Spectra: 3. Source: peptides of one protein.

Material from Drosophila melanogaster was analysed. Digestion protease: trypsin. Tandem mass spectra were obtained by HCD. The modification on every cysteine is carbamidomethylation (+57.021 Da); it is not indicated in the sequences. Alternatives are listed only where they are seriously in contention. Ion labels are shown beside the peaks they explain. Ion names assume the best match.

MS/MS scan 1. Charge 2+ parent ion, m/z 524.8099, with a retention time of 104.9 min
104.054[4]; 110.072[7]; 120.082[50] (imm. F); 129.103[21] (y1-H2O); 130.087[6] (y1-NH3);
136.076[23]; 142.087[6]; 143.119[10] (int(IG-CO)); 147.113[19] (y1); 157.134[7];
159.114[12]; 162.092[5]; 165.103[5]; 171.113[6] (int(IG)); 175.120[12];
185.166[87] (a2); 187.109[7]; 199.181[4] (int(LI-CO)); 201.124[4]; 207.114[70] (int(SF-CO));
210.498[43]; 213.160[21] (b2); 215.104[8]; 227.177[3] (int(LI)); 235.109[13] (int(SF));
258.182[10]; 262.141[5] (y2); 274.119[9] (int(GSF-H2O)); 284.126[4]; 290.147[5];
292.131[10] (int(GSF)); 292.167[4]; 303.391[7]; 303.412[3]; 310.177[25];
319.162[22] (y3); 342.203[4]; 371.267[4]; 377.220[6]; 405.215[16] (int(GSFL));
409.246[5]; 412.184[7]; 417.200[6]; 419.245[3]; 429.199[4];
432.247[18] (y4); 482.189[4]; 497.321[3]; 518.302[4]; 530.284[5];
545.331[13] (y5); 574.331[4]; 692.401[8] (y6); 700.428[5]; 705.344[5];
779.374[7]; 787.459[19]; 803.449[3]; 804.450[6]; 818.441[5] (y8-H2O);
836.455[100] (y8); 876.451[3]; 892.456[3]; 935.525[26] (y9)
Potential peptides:
1) IVGSFLIGDK | firm, 99%

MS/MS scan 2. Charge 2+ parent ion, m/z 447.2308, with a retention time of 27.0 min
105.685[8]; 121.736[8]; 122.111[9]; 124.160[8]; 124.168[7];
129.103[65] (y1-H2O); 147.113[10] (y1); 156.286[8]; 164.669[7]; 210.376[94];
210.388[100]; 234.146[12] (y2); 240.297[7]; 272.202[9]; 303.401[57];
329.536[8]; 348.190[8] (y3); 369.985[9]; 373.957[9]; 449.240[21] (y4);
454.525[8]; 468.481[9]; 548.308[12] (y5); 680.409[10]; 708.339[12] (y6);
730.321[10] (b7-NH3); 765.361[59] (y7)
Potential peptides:
1) KGCVTNSK | firm, 99%

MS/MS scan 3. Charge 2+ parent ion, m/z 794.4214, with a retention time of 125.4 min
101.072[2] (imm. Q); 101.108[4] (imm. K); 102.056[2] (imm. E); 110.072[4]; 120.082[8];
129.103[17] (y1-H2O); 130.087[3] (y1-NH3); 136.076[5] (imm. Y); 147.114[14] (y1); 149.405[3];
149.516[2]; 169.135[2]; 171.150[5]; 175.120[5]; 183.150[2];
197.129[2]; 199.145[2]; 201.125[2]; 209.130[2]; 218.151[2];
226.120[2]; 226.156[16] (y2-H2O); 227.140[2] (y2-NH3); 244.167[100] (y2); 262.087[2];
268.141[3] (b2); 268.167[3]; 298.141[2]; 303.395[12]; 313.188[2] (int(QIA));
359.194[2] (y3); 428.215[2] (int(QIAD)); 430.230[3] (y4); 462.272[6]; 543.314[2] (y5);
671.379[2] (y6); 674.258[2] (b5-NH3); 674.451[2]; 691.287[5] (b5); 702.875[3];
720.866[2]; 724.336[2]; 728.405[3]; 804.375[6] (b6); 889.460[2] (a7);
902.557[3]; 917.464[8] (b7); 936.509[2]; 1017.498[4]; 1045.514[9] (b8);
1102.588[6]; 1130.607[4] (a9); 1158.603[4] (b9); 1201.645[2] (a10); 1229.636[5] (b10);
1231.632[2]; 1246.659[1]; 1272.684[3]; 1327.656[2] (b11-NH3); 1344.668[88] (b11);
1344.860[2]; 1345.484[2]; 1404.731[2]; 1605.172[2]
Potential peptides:
1) [Gln->pyro-Glu]-QRMYELIQIADPK | firm, 99%

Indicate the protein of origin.
GM14349p (anon-WO0153538.36, Q9VAC1).

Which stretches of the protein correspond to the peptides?
KGCVTNSK (290-297), IVGSFLIGDK (305-314), QRMYELIQIADPK (445-457).

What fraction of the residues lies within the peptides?
That is 31 of 477 residues, so 6%.